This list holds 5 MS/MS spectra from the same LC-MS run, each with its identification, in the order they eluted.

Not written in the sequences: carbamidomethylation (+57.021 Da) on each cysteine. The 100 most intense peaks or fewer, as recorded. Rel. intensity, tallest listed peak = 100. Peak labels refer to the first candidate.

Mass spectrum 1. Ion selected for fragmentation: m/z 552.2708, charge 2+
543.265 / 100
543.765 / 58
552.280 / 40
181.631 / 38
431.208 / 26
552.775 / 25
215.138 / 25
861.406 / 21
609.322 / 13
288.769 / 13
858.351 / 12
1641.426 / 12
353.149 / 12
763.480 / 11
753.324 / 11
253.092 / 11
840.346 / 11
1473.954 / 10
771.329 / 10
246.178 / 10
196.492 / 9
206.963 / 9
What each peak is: 215.14 is a2; 246.18 is y2; 253.09 is DH internal; 431.21 is y7++; 543.27 is p-H2O++; 543.77 is p-H2O++ isotope; 609.32 is y5; 753.32 is b6-H2O; 771.33 is b6; 840.35 is b7-H2O; 858.35 is b7; 861.41 is y7
Best match: EIDHFESVK
Probability: 99%
Elemental formula: C49H74N12O17
Protein match: Sorting nexin-4 (SNX4, P47057)
Protein's organism: Saccharomyces cerevisiae

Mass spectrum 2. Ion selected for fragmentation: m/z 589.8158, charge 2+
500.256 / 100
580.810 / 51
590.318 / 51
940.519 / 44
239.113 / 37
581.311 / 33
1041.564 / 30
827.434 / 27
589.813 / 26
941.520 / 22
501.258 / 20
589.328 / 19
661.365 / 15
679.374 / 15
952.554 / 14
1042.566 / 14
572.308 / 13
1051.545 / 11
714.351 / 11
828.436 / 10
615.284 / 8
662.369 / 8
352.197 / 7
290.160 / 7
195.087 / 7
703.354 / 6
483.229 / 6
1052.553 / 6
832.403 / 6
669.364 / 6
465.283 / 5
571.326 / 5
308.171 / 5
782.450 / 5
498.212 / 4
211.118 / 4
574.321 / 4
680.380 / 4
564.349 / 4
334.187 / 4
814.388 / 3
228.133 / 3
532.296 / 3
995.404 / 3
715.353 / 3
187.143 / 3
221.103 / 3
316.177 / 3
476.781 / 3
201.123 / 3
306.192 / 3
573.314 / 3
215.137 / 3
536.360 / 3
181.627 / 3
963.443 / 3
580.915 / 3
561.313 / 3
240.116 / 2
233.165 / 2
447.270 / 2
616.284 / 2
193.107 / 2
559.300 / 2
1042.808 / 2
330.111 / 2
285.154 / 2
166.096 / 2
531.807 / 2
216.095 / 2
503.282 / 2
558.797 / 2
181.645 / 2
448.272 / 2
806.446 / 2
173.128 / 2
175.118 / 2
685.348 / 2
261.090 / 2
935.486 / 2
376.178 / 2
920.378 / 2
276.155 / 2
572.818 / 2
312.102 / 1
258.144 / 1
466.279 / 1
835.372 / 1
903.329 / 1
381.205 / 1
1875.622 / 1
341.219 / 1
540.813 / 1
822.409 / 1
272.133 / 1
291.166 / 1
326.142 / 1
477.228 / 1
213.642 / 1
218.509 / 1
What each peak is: 175.12 is y1; 187.14 is TI-CO internal; 211.12 is a2; 215.14 is TI internal; 221.10 is b2-H2O; 239.11 is b2; 240.12 is b2 isotope; 272.13 is y2-NH3; 326.14 is PNN internal; 334.19 is b3-H2O; 352.20 is b3; 447.27 is b4-H2O; 465.28 is b4; 483.23 is y4-NH3; 500.26 is y4; 501.26 is y4 isotope; 564.35 is b5; 580.81 is p-H2O++; 581.31 is p-H2O++ isotope; 589.81 is p++; 615.28 is y5; 616.28 is y5 isotope; 661.37 is b6-H2O; 662.37 is b6-H2O isotope; 679.37 is b6; 680.38 is b6 isotope; 714.35 is y6; 715.35 is y6 isotope; 827.43 is y7; 828.44 is y7 isotope; 940.52 is y8; 941.52 is y8 isotope; 1041.56 is y9; 1042.57 is y9 isotope
Best match: HTILVDPNNR
Probability: 99%
Elemental formula: C50H83N17O16
Protein match: Pheromone-processing carboxypeptidase KEX1 (KEX1, P09620)
Protein's organism: Saccharomyces cerevisiae

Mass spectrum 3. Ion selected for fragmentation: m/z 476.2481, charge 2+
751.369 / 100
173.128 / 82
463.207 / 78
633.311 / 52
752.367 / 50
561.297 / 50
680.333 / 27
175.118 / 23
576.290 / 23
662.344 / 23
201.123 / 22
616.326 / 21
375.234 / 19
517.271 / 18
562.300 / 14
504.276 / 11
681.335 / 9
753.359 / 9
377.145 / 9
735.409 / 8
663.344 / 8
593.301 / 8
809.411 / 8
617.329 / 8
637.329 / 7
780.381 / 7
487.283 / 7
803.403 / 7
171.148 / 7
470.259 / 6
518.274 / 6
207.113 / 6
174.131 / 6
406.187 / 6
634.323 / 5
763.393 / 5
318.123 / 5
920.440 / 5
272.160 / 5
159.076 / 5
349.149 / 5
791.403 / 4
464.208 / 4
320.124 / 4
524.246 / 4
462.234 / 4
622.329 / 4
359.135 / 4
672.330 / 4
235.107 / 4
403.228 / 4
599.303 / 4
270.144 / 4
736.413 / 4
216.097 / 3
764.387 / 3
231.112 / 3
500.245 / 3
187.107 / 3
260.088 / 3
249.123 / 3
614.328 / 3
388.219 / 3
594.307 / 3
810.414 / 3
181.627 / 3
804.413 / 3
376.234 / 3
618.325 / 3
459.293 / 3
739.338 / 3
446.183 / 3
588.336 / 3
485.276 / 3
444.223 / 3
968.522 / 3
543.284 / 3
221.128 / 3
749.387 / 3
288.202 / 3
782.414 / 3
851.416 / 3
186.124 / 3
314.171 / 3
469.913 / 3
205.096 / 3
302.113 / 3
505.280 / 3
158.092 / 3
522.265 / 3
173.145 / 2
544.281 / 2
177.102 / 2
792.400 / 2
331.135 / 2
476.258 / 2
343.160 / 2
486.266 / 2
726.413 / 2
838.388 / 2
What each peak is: 158.09 is y1-NH3; 173.13 is a2; 174.13 is a2 isotope; 175.12 is y1; 201.12 is b2; 272.16 is b3; 343.16 is NLD internal; 349.15 is AYN internal; 403.23 is y3; 462.23 is IAYN internal; 500.25 is y4-NH3; 517.27 is y4; 518.27 is y4 isotope; 662.34 is b6; 663.34 is b6 isotope; 680.33 is y5; 681.34 is y5 isotope; 751.37 is y6; 752.37 is y6 isotope
Best match: SIAYNLDR
Probability: 99%
Elemental formula: C41H66N12O14
Protein match: Vacuolar import and degradation protein 22 (VID22, Q05934)
Protein's organism: Saccharomyces cerevisiae
Another precursor seems to contribute: GDFGIGACR, 2+, precursor 476.72. Ions: 320.12 is b3; 377.15 is b4; 406.19 is y3; 463.21 is y4; 576.29 is y5; 633.31 is y6; 780.38 is y7

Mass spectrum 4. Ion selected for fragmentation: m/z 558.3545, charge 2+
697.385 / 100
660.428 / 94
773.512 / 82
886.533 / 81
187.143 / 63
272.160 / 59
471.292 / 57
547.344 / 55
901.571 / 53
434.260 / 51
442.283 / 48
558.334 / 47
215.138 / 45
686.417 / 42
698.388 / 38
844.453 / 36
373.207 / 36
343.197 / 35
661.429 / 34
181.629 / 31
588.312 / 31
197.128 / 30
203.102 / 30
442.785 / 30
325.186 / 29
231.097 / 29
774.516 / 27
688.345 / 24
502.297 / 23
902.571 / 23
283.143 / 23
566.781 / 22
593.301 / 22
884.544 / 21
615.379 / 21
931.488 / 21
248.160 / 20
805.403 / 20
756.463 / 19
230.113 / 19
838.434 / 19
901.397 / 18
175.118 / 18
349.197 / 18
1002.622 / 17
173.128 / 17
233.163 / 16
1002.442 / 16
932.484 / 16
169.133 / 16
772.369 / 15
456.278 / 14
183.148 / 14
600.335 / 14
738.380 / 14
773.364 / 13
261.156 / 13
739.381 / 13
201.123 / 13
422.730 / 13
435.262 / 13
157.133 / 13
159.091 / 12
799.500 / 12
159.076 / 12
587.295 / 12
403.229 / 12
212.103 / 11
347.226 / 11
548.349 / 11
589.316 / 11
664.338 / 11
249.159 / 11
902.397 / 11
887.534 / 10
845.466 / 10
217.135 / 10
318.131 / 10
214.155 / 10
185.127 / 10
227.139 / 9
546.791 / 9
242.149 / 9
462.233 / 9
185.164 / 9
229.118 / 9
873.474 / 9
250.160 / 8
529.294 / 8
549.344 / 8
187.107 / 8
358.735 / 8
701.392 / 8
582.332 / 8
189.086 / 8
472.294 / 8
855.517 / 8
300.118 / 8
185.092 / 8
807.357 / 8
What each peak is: 187.14 is a2; 197.13 is b2-H2O; 215.14 is b2; 248.16 is y2; 325.19 is b3-H2O; 343.20 is b3; 347.23 is y3; 434.26 is y4; 435.26 is y4 isotope; 442.28 is y8-H2O++; 442.79 is y8-H2O++ isotope; 456.28 is b4; 547.34 is y5; 548.35 is y5 isotope; 549.34 is p-H2O++; 660.43 is y6; 661.43 is y6 isotope; 773.51 is y7; 774.52 is y7 isotope; 884.54 is y8-NH3; 901.57 is y8; 902.57 is y8 isotope; 1002.62 is y9
Best match: LTQILISVTK
Probability: 99%
Elemental formula: C51H94N12O15
Protein match: Autophagy-related protein 40 (ATG40, Q99325)
Protein's organism: Saccharomyces cerevisiae
Another precursor seems to contribute: TGLFPEPLNK, 2+, precursor 558.31. Ions: 159.08 is b2; 261.16 is y2; 272.16 is b3; 471.29 is y4; 600.34 is y5; 697.39 is y6; 844.45 is y7

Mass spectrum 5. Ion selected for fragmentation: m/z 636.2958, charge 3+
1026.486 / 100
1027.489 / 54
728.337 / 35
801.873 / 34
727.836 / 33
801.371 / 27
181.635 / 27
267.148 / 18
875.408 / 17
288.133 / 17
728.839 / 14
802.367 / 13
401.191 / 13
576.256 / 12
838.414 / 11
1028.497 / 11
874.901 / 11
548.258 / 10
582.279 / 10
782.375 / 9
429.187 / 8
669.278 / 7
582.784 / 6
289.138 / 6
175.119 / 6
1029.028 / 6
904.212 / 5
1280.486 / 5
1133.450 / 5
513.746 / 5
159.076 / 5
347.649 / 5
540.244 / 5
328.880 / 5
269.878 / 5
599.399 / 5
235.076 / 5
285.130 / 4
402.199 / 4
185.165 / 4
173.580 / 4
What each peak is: 159.08 is b2; 175.12 is y1; 288.13 is b3-H2O; 289.14 is b3-H2O isotope; 429.19 is GSFH internal; 513.75 is y8++; 540.24 is y4; 582.28 is y9++; 582.78 is y9++ isotope; 669.28 is y5; 727.84 is y12++; 728.34 is y12++ isotope; 728.84 is y12++ 2nd isotope; 801.37 is y13++; 801.87 is y13++ isotope; 874.90 is y14++; 875.41 is y14++ isotope; 1026.49 is y8; 1027.49 is y8 isotope; 1028.50 is y8 2nd isotope
Best match: GTFFGSFHPFIEYSDR
Probability: 99%
Elemental formula: C91H119N21O25

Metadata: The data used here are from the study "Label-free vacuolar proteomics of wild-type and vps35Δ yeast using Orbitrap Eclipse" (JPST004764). The material is from Saccharomyces cerevisiae. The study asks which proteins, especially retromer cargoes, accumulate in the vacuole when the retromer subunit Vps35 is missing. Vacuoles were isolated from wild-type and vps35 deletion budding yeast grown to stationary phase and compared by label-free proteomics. The proteins underwent trypsin digestion. These are HCD spectra acquired on Orbitrap Eclipse.